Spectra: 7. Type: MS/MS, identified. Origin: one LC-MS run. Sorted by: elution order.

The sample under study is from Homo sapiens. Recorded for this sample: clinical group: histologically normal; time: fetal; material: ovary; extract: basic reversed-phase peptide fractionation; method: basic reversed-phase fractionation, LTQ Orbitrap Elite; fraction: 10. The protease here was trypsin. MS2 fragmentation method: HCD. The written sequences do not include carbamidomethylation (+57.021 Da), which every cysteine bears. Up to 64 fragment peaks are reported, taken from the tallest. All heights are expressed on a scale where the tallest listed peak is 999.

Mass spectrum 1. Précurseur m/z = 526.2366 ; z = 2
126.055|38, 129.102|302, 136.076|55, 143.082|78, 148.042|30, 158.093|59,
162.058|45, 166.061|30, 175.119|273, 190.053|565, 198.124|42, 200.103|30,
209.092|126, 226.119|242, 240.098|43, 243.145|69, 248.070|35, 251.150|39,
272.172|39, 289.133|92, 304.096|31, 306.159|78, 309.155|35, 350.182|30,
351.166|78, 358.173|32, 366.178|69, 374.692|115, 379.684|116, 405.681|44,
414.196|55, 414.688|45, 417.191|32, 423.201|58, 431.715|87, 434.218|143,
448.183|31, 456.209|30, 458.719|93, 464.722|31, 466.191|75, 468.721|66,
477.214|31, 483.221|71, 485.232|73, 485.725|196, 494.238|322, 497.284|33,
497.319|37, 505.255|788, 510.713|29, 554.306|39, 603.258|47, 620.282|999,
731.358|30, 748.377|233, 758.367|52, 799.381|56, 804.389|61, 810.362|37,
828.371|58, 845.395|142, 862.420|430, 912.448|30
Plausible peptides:
* (+42.01)-M(+15.99)NKDAQMR | 99%
Peak annotations:
mz,ion
620.282,y5
505.255,y4
190.053,b1
862.420,y7
494.238,precursor-CH4SO++
175.119,y1
748.377,y6
434.218,y3
845.395,y7-NH3
374.692,y6++
289.133,y2-NH3
431.715,y7++
306.159,y2
483.221,b4-CH4SO
243.145,internal NK
366.178,y6-NH3++
158.093,y1-NH3
423.201,y7-NH3++
603.258,y5-NH3
162.058,a1
240.098,b2-CH4SO
358.173,internal NKD
417.191,y3-NH3
304.096,b2
200.103,internal AQ

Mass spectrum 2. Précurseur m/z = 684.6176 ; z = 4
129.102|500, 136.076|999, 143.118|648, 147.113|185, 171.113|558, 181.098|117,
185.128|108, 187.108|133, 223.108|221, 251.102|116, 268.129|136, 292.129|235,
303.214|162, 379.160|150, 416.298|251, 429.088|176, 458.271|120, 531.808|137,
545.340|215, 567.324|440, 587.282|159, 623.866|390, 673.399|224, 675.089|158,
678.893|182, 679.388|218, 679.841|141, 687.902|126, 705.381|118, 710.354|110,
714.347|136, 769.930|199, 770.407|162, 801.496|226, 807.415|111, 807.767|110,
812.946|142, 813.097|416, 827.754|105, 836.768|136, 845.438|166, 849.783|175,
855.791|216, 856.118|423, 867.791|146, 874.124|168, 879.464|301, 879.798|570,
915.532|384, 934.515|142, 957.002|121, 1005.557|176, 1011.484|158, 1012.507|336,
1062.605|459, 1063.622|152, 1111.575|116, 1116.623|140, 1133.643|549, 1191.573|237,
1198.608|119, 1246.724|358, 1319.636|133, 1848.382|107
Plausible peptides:
* VAQGIREEEVSYQLAFNKQELRK | 99%
Peak annotations:
mz,ion
136.076,immonium Y
143.118,a2
879.798,y22+++ 13C
171.113,b2
1133.643,y9
129.102,y1-H2O
1062.605,y8
567.324,y9++
813.097,y20+++
623.866,y10++
915.532,y7
1246.724,y10
1012.507,b9
879.464,y22+++
416.298,y3
292.129,internal YQ
801.496,y6
673.399,y5
223.108,internal SY-CO
679.388,y11-NH3++
855.791,y21+++
545.340,y4
147.113,y1
678.893,y11-H2O++
303.214,y2
379.160,internal SYQ
812.946,y13++
1116.623,y9-NH3
531.808,y8++
187.108,internal VS
687.902,y11++
458.271,y7++
1198.608,b11
251.102,internal SY
1111.575,b10
185.128,internal LA

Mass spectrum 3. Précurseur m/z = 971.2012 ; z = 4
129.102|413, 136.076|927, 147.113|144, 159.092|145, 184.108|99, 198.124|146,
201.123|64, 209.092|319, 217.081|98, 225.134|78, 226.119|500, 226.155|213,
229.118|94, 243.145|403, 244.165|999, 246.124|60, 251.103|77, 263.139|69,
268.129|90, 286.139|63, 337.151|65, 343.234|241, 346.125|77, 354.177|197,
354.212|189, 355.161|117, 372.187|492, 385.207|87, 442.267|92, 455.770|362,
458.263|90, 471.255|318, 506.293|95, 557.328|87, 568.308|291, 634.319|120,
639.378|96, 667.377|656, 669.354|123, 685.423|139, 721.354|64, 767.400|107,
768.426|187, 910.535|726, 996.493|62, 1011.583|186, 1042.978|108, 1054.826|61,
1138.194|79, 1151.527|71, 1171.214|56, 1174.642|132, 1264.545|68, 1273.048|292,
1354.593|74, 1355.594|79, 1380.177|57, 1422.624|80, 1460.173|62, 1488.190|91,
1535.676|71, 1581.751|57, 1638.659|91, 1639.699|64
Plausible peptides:
* NKEVYSWGCGEYGRLGLDSEEDYYTPQKVDVPK | 99%
Peak annotations:
mz,ion
244.165,y2
136.076,immonium Y
910.535,y8
667.377,internal PQKVDV
226.119,b2-NH3
372.187,b3
129.102,y1-H2O
243.145,b2
455.770,y8++
471.255,b4
1273.048,b22++
568.308,internal PQKVD
343.234,y3
226.155,y2-H2O
354.177,b3-H2O
354.212,internal PQK
1011.583,y9
159.092,immonium W
147.113,y1
685.423,y6
1174.642,y10
669.354,y11++
634.319,b5
355.161,b3-NH3
1042.978,b18++
217.081,internal SE
506.293,y9++
229.118,internal EV
442.267,internal KVDV
1488.190,y26++
458.263,y4
557.328,y5
225.134,b2-H2O
346.125,internal SEE
251.103,internal YS
263.139,internal VY
1264.545,b22-NH3++
721.354,b6
201.123,internal EV-CO
286.139,internal GLD

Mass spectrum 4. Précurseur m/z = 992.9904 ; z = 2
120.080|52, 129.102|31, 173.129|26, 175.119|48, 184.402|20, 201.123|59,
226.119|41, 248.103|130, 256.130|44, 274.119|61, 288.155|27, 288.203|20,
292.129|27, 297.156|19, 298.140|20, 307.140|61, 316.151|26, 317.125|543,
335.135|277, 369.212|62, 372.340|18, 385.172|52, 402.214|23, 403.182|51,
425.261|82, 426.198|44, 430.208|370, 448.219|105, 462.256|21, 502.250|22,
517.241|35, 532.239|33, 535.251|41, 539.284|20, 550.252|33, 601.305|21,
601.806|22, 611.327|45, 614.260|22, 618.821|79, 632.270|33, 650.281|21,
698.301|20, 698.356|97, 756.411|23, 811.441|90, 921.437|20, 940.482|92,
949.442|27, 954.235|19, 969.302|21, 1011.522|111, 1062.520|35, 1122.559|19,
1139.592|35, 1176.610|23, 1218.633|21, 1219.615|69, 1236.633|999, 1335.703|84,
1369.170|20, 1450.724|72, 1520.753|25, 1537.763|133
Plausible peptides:
* (+43.01)-GFSLSDVPQAEISGEHLR | 99%
Peak annotations:
mz,ion
1236.633,y11
317.125,b3-H2O
430.208,b4-H2O
335.135,b3
1537.763,y14
248.103,b2
1011.522,y9
448.219,b4
698.356,y6
940.482,y8
811.441,y7
1335.703,y12
425.261,y3
618.821,y11++
1450.724,y13
1219.615,y11-NH3
307.140,a3
201.123,internal SL
120.080,immonium F
403.182,internal SLSD
175.119,y1
611.327,y5
426.198,internal PQAE
535.251,b5
226.119,internal PQ
517.241,b5-H2O
1139.592,y10
632.270,b6-H2O
288.155,internal SLS
316.151,internal LSD
173.129,internal SL-CO
650.281,b6
1218.633,y11-H2O
539.284,internal PQAEI
298.140,internal LSD-H2O
288.203,y2
297.156,internal PQA
1122.559,y10-NH3

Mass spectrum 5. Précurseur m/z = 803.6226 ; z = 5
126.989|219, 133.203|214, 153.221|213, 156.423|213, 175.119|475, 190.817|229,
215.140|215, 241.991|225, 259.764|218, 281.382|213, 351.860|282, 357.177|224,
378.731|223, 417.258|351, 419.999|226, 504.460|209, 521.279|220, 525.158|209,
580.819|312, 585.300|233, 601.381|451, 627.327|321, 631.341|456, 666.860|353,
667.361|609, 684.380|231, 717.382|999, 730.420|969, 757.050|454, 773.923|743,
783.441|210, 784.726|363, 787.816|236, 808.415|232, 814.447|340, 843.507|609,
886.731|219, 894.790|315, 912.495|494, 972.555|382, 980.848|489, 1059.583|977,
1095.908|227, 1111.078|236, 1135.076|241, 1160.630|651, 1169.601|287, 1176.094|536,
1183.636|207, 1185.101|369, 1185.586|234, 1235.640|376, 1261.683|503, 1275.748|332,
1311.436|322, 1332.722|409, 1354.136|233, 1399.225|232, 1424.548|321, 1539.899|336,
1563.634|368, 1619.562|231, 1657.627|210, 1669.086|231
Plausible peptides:
* (+43.01)-KRLDQVEQELNELRETEGGTVLTATTSELEAINKR | 99%
Peak annotations:
mz,ion
717.382,y13++
1059.583,y9
730.420,y6
773.923,y14++
1160.630,y10
667.361,b5-NH3
843.507,y7
1176.094,b20-H2O++
1261.683,y11
912.495,b7
175.119,y1
631.341,y11++
601.381,y5
1332.722,y12
972.555,y8
1185.101,b20++
666.860,y12++
417.258,y3
814.447,y15-H2O++
894.790,b23+++
580.819,y10++
1169.601,b9
585.300,b9++
684.380,b5
357.177,internal LDQ
521.279,y9-H2O++
215.140,internal LT
783.441,b6

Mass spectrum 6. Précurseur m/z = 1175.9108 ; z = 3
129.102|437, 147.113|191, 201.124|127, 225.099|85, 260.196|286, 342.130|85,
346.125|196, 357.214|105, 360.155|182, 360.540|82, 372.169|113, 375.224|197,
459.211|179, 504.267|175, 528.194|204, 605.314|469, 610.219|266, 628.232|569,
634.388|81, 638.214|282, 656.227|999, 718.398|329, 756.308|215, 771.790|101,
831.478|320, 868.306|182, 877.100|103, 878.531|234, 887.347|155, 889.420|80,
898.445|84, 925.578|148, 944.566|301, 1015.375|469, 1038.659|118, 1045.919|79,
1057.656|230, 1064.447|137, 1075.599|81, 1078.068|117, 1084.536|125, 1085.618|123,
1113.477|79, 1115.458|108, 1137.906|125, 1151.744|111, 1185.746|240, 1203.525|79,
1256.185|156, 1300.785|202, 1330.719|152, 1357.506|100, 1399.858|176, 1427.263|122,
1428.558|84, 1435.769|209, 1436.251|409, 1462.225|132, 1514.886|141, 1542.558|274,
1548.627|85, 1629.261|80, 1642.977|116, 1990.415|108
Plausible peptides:
* DGSGDSHPDFPEDADIDLKDVDKILLITEDLK | 99%
Peak annotations:
mz,ion
656.227,b7
628.232,a7
605.314,y5
1015.375,b10
129.102,y1-H2O
718.398,y6
831.478,y7
944.566,y8
260.196,y2
638.214,b7-H2O
1542.558,b15
1185.746,y10
878.531,y15++
1057.656,y9
1435.769,y25++
528.194,internal PEDAD
1300.785,y11
375.224,y3
346.125,internal TED
147.113,y1
360.155,internal PDF
868.306,b9
459.211,internal ITED
1399.858,y12
504.267,y4
1256.185,y22++
1514.886,y13
1085.618,y19++
1642.977,y14
357.214,y3-H2O
771.790,b15++
342.130,internal PED
225.099,internal SH
1113.477,b21++

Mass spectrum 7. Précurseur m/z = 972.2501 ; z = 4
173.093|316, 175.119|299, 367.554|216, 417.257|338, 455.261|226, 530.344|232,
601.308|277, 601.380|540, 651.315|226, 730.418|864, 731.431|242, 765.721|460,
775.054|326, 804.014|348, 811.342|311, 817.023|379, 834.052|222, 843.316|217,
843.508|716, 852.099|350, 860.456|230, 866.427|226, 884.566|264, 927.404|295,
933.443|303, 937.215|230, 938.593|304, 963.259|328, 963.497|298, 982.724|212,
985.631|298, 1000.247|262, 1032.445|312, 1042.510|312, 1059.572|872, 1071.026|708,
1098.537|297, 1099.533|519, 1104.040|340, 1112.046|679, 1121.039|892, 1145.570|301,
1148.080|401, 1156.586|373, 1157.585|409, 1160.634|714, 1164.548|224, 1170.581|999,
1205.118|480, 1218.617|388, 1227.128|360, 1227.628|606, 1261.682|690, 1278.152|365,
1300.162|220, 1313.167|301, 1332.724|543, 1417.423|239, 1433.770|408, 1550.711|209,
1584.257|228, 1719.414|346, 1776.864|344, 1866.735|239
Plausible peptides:
* (+43.01)-RLDQVEQELNELRETEGGTVLTATTSELEAINKR | 90%
Peak annotations:
mz,ion
1170.581,b20++
1121.039,b19++
1059.572,y9
730.418,y6
843.508,y7
1160.634,y10
1261.682,y11
1112.046,b19-H2O++
1227.628,b21++ 13C
1332.724,y12
601.380,y5
1433.770,y13
1218.617,b21-NH3++
1227.128,b21++
852.099,b22+++
417.257,y3
173.093,internal TA
1313.167,b23++
175.119,y1
530.344,y4